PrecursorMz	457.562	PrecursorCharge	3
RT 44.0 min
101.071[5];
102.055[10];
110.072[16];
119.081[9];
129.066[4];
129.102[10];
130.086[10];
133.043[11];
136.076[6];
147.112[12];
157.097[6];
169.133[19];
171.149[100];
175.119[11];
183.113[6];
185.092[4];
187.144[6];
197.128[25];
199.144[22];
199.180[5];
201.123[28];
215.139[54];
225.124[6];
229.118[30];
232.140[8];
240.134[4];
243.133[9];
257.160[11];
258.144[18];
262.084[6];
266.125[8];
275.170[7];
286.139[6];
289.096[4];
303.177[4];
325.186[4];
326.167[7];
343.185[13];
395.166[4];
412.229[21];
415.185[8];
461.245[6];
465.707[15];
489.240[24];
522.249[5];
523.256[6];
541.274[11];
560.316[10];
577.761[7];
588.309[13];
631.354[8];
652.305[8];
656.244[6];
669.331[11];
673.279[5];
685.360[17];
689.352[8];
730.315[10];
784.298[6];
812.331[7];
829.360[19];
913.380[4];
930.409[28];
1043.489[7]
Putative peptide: VVELTC[+57.0215]QEHQK (0.99)
Mods: carbamidomethylation on C6 | Calculated mass: 1369.6660 Da | Share of listed intensity explained: 65% | Backbone bonds with an ion: 9 of 10 | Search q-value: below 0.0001 | From protein: 1-deoxy-D-xylulose-5-phosphate reductoisomerase (DXR2, I1MM97) | Protein positions: 424-434
Matched peaks:
  101.071 immonium Q
  102.055 immonium E
  110.072 immonium H
  129.102 y(1)-H2O
  130.086 y(1)-NH3
  133.043 immonium C(cam)
  147.112 y(1)
  171.149 a(2)
  187.144 int. LT-CO
  197.128 int. LT-H2O
  199.144 b(2)
  215.139 int. LT
  225.124 int. EL-H2O
  243.133 int. EL
  257.160 y(2)-H2O
  258.144 y(2)-NH3
  262.084 int. TC[+57.0215]
  266.125 int. HQ
  275.170 y(2)
  289.096 int. C[+57.0215]Q
  326.167 y(5)-H2O++
  395.166 int. QEH
  412.229 y(3)
  415.185 y(6)++
  465.707 y(7)++
  522.249 y(8)++
  523.256 y(4)-H2O
  541.274 y(4)
  577.761 y(9)-H2O++
  652.305 y(5)-NH3
  669.331 y(5)
  812.331 y(6)-NH3
  829.360 y(6)
  913.380 y(7)-NH3
  930.409 y(7)
  1043.489 y(8)
Apparently also in the isolation window: IDPVGEGAR [z=2] - y(1) 175.119, b(2) 229.118, y(3) 303.177, y(5) 489.240, y(6) 588.309, y(7) 685.360

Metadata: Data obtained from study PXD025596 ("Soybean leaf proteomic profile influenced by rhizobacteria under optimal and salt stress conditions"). Sample: Glycine max. Leaf protein extracted with a plant total protein kit after methanol/acetone washes, tryptic digestion, shotgun LC-MS/MS on Orbitrap, Mascot search against soybean RefSeq. Conditions of this sample: material: leaf; setting: growth chamber, vermiculite; time: 28 days after planting. The proteins had been digested by trypsin. Measurements were performed with Q Exactive HF as the instrument.